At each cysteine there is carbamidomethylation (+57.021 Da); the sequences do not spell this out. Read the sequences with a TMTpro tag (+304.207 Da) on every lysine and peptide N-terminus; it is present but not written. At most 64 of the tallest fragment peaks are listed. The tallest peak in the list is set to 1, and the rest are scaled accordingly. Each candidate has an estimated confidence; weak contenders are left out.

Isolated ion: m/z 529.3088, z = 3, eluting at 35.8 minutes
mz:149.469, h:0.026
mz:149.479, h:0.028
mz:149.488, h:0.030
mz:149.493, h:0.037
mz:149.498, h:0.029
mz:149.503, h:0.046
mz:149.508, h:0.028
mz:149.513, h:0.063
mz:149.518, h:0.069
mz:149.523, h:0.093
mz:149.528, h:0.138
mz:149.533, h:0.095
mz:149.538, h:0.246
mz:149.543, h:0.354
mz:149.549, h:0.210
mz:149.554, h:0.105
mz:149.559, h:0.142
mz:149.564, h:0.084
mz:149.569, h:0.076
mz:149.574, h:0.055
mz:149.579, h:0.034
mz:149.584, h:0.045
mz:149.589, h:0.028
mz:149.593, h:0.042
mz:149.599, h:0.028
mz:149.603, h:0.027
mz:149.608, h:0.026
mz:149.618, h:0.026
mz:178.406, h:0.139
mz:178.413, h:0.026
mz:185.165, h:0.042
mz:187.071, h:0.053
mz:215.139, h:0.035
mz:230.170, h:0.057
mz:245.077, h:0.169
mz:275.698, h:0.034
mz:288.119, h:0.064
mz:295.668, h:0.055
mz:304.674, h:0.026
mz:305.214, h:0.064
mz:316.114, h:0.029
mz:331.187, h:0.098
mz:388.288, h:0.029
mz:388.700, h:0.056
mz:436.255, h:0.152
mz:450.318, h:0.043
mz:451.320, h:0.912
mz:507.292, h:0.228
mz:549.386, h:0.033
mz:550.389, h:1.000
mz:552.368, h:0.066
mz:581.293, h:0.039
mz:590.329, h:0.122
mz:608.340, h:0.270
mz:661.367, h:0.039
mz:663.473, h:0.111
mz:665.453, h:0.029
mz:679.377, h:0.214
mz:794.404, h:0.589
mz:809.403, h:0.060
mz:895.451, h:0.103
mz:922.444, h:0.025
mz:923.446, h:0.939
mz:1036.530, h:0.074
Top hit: MATADEIVK
Est. probability: 0.99
Modifications: only the fixed ones
Calculated mass: 1584.9042 Da
Precursor error: +0.2 ppm
Intensity explained: 63%
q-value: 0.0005
Matched peaks:
* 451.320 = y1
* 550.389 = y2
* 275.698 = y2^2
* 663.473 = y3
* 436.255 = b1
* 507.292 = b2
* 608.340 = b3
* 679.377 = b4
* 794.404 = b5
* 923.446 = b6
* 1036.530 = b7
* 590.329 = b3-18
* 661.367 = b4-18
* 895.451 = a6
* 187.071 = internal AD
* 245.077 = internal DE
* 288.119 = internal TAD
* 316.114 = internal ADE
* 305.214 = whole tag

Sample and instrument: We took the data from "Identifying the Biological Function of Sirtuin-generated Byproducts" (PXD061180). The sample was prepared from Homo sapiens. Sample conditions: strain: HCT116; material: cell lysate; extract: soluble fraction after 48-58 °C heat gradient; multiplexed treatments: water control, O-acetyl-ADP-ribose, ADP-ribose, nicotinamide, NAD, AMP (1 mM each). The peptides come from proteins digested with trypsin. Peptides were fragmented with HCD and the spectra were recorded on Orbitrap Fusion Lumos.